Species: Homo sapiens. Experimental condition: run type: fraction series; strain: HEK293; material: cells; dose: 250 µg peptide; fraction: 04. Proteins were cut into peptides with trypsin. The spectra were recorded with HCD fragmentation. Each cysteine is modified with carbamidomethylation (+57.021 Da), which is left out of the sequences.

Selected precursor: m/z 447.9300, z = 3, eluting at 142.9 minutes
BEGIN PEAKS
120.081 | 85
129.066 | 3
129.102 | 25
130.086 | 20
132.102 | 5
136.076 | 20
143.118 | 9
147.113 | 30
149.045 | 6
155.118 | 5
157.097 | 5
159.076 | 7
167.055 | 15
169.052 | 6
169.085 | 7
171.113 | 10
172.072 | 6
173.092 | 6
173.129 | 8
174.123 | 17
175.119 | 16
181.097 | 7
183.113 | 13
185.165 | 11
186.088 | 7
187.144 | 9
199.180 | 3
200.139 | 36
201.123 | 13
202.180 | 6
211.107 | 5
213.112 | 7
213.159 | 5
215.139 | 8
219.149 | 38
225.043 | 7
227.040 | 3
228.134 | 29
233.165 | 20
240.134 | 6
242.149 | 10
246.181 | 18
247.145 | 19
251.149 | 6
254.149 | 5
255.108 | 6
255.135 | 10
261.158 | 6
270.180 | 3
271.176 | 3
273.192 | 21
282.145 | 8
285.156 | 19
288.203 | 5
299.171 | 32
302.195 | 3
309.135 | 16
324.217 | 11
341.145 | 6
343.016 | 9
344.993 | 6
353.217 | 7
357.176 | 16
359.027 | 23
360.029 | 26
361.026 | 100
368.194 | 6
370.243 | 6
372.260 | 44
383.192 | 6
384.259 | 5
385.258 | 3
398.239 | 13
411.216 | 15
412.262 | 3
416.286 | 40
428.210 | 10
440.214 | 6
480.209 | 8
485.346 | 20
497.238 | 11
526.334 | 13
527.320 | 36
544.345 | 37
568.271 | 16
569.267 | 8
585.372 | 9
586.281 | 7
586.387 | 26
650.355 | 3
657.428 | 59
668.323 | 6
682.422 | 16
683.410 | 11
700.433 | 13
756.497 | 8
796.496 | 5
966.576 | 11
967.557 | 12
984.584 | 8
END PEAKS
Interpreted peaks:
  147.113 y1 +K
  246.181 y2 +V
  416.286 y4 +GL
  544.345 y5 +Q
  657.428 y6 +I
  756.497 y7 +V
  228.134 b2 +NL
  357.176 b3 +E
  428.210 b4 +A
  586.281 b6 +SA
  129.102 y1-18
  130.086 y1-17
  527.320 y5-17
  211.107 b2-17
  497.238 b5-18
  568.271 b6-18
  668.323 b7-17
  200.139 a2
  270.180 internal GLV
  299.171 internal IQG
  398.239 internal VIQG
Peptide call: NLEASAVIQGLVK
Confidence in the match: fairly high, 90%
Modified residues: none
Mass error: +1.3 ppm
Bonds covered: 9 of 12
Protein's organism: Homo sapiens
Residues whose order the peaks leave open: N1-L2, S5-A6, G10-L11